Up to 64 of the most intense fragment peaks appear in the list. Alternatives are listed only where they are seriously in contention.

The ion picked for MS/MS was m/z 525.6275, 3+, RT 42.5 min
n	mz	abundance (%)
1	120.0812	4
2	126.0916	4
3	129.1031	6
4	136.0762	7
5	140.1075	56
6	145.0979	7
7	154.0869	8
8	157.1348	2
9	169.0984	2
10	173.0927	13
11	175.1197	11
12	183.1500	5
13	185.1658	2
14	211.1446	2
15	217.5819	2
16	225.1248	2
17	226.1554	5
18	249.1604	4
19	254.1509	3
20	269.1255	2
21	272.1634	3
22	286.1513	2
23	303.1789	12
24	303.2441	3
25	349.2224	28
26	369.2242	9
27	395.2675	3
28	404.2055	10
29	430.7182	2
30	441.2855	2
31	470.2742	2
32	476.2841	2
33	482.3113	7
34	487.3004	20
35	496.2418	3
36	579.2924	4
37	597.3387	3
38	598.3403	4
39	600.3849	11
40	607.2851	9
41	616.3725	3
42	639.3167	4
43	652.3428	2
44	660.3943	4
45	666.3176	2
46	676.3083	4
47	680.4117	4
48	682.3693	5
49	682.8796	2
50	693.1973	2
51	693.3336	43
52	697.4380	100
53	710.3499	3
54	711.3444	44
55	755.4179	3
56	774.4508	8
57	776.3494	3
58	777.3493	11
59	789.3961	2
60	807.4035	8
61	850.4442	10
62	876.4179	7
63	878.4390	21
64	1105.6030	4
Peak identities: 175.1197: y1 | 303.1789: y3 | 487.3004: y4 | 600.3849: y5 | 697.4380: y6 | 349.2224: y6^2 | 441.2855: y7^2 | 286.1513: b2 | 607.2851: b5 | 878.4390: b7 | 470.2742: y4-NH3 | 680.4117: y6-NH3 | 476.2841: y8-NH3^2 | 269.1255: b2-NH3 | 676.3083: b6-H2O | 430.7182: b7-H2O^2 | 579.2924: a5 | 850.4442: a7 | 183.1500: int PL-CO | 211.1446: int PL | 254.1509: int SK[Propionyl]-H2O | 272.1634: int SK[Propionyl] | 395.2675: int K[Propionyl]PL | 136.0762: Y immonium
Suggested sequence: ERYSASK[Propionyl]PLK[Propionyl]GAR
Match confidence: 0.90
Modified residues: propionylation on K7 and propionylation on K10 | Mass error: +1.9 ppm | Bond coverage: 8 of 12 | Taxon: Homo sapiens | Order not shown by the fragments: E1-R2, Y3-A5, G11-A12

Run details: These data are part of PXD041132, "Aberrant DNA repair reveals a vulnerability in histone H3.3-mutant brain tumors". The sample material stems from Homo sapiens. Protease used: trypsin. Run on Q Exactive HF, fragmented with HCD.